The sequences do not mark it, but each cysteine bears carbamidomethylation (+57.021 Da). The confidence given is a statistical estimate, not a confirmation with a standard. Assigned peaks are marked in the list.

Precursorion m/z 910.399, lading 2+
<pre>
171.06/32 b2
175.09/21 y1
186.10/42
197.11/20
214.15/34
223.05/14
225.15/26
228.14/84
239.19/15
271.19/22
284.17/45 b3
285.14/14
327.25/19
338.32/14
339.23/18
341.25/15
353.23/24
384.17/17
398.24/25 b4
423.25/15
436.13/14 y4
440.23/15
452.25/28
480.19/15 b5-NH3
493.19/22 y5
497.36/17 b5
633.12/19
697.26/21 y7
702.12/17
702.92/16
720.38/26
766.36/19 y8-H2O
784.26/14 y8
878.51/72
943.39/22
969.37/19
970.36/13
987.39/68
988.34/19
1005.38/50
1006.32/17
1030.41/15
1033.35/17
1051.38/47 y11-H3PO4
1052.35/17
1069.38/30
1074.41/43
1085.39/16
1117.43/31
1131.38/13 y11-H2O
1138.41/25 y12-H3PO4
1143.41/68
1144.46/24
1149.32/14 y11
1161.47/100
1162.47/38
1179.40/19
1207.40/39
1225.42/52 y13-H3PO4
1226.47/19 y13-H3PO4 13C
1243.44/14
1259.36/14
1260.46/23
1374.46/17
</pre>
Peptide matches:
1. GLLNVSSPS[Phospho]TSGM[Oxidation]GSSSR, 30%
2. GLLNVSSPST[Phospho]SGM[Oxidation]GSSSR, 25%
3. GLLNVSS[Phospho]PSTSGM[Oxidation]GSSSR, 20%
4. GLLNVSSPSTS[Phospho]GM[Oxidation]GSSSR, 15%
The peaks do not settle the modification site.
Source protein: Protein REVEILLE 8 (RVE8, Q8RWU3)
Precursor neutral mass: 1818.783 Da

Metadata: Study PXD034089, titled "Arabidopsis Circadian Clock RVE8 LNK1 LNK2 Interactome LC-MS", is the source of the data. Sample organism: Arabidopsis thaliana. MS/MS acquired on Orbitrap Fusion Lumos. Low-resolution MS/MS; allow 0.5 m/z on fragment masses.